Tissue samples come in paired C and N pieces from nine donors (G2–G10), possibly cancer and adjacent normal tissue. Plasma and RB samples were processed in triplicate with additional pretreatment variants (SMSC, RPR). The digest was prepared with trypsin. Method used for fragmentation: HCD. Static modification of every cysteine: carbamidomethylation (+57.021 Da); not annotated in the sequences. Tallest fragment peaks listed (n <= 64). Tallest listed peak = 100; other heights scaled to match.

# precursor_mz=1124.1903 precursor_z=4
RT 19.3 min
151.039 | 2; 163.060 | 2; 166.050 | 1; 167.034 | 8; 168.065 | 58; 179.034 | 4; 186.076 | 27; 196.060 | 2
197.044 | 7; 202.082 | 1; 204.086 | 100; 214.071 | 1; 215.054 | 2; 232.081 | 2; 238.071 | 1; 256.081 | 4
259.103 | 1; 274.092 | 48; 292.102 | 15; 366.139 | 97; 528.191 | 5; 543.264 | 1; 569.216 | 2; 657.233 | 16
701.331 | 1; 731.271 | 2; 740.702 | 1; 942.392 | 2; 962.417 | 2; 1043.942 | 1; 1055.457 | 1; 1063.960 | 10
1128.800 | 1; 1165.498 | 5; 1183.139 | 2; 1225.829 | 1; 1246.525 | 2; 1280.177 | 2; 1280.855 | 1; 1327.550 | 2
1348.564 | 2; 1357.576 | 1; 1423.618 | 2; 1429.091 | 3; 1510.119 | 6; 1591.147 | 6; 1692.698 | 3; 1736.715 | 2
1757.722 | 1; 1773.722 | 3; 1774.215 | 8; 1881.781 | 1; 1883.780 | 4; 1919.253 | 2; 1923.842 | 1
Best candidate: NSGLYTCQAN(HexNAc5Hex6NeuAc2)NSASGHSR
Match probability: 90%
PTMs: an N-glycan of composition HexNAc5Hex6NeuAc2 on N10
Bonds covered: 4 of 17
Ion assignments: {"168.07": "HexNAc-2H2O", "186.08": "HexNAc-H2O", "202.08": "b2", "204.09": "HexNAc", "259.10": "b3", "274.09": "NeuAc-H2O", "292.10": "NeuAc", "366.14": "HexHexNAc", "528.19": "Hex2HexNAc", "543.26": "y5", "657.23": "HexHexNAcNeuAc", "701.33": "y7", "962.42": "Y0++", "1063.96": "Y1++", "1165.50": "Y2++", "1246.53": "Y3++", "1327.55": "Y4++", "1923.84": "Y0"}